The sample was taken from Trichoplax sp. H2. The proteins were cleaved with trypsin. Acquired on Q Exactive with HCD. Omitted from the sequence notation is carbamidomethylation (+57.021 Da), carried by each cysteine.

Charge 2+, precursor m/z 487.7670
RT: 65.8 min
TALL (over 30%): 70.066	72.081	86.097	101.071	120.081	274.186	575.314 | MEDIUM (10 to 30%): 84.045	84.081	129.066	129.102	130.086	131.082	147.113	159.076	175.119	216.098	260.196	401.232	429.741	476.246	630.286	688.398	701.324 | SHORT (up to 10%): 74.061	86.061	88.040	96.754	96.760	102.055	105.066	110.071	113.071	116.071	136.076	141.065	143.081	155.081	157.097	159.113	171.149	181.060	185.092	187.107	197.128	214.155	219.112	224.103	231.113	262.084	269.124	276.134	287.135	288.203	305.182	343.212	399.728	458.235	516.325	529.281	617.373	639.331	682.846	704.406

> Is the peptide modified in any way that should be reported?
No, none to report.

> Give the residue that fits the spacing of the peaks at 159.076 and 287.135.
The gap amounts to 128.059; the matching residue is glutamine (Q) at residue mass 128.059.

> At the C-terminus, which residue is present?
Residue: arginine (R).

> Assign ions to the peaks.
imm. V (72.081) | imm. Q-NH3 (84.045) | imm. L/I (86.097) | imm. D (88.040) | imm. Q (101.071) | a2 (131.082) | b2-H2O (141.065) | b2 (159.076) | y1 (175.119) | b3-H2O (269.124) | y2 (274.186) | b3 (287.135) | y7-H2O++ (399.728) | y4-H2O (458.235) | y4 (476.246) | y5 (575.314) | y6 (688.398)

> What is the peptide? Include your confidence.
ASQIVSDVR
Confidence: 99%
Other candidates: none in contention